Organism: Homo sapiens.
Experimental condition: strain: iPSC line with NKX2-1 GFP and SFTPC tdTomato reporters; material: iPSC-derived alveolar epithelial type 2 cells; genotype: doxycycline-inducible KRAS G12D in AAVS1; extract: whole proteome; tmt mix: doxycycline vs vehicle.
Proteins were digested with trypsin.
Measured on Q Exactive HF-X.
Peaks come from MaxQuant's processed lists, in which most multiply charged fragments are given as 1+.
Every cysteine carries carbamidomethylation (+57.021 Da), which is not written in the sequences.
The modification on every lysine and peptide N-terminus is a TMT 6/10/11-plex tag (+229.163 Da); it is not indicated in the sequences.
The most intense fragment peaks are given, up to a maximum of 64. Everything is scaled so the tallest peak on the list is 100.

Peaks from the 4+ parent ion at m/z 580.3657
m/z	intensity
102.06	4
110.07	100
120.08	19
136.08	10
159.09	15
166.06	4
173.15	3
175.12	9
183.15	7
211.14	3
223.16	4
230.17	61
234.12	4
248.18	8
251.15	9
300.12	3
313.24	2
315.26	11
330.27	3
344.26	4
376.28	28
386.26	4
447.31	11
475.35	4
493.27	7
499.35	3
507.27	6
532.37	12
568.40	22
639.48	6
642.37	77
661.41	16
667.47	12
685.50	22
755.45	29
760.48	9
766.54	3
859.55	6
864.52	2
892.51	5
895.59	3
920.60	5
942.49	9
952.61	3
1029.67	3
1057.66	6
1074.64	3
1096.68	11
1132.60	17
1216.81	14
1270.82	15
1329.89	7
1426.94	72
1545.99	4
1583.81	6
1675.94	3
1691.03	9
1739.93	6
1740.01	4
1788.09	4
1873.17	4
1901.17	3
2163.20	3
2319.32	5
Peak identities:
376.28,y1+
475.35,y2+
532.37,y3+
661.41,y4+
760.48,y5+
859.55,y6+
1216.81,y7+
1329.89,y8+
1426.94,y9+
642.37,b4+
755.45,b5+
892.51,b6+
1545.99,y10-H2O+
315.26,a1+
499.35,a3+
864.52,a6+
183.15,PI-CO internal
211.14,PI internal
223.16,LH-CO internal
251.15,LH internal
300.12,PSD internal
568.40,PIK internal
667.47,PIKV internal
766.54,PIKVV internal
895.59,PIKVVE internal
102.06,imm(E)
110.07,imm(H)
230.17,tag ion
Top hit: LPSDLHPIKVVEGVK - 0.99
Formula: C99[13C]12H187N22[15N]3O27 | Intensity explained: 67% | Bonds covered: 11 of 14 | Protein's organism: Homo sapiens | Observed mass: 2317.434 Da | Order taken from the database: L1-D4